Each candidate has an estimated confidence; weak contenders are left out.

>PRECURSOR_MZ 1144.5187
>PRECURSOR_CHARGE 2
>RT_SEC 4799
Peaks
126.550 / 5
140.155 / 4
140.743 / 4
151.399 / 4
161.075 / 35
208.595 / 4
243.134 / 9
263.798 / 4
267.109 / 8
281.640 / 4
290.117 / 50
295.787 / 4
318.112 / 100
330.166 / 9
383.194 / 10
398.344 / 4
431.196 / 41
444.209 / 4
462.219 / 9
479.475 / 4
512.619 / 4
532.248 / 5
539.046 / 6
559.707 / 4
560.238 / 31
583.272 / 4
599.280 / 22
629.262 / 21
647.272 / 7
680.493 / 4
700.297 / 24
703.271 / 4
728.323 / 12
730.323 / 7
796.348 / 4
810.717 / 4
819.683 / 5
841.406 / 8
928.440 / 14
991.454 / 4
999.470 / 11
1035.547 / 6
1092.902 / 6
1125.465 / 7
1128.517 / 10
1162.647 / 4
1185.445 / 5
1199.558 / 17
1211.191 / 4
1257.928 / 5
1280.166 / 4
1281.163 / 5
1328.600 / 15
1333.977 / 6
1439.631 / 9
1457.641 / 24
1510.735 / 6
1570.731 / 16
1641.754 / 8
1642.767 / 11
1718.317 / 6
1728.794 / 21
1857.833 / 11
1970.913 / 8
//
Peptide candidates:
1. (+42.01)-M(+15.99)ELQSALEEAEASLEHEEGK (confidence 99%)
Modifications: acetylation on the N-terminus and oxidation on M1 | Formula: C94H150N24O40S | Theoretical neutral mass: 2287.0162 Da | Precursor mass error: +2.9 ppm | Share of listed intensity explained: 42% | Measured neutral mass: 2287.023 Da | Residues whose order the peaks leave open: M1-Q4, E17-K20
Explained peaks: 462.22 (y4); 599.28 (y5); 728.32 (y6); 841.41 (y7); 928.44 (y8); 999.47 (y9); 1128.52 (y10); 1199.56 (y11); 1328.60 (y12); 1457.64 (y13); 1570.73 (y14); 1641.75 (y15); 1728.79 (y16); 560.24 (b4); 647.27 (b5); 444.21 (y4-18); 1439.63 (y13-18); 583.27 (b5-64); 629.26 (b5-18); 700.30 (b6-18); 532.25 (a4); 330.17 (int SLE); 1642.77 (y15 iso1)

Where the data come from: Organism of origin: Homo sapiens. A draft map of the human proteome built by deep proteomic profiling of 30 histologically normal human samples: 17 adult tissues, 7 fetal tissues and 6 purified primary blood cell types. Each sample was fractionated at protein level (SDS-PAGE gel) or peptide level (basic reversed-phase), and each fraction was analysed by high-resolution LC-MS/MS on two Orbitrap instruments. Conditions of this sample: clinical group: histologically normal; time: adult; material: heart; extract: basic reversed-phase peptide fractionation; method: basic reversed-phase fractionation, LTQ Orbitrap Elite; fraction: 07. Digested with trypsin. Fragmentation by HCD.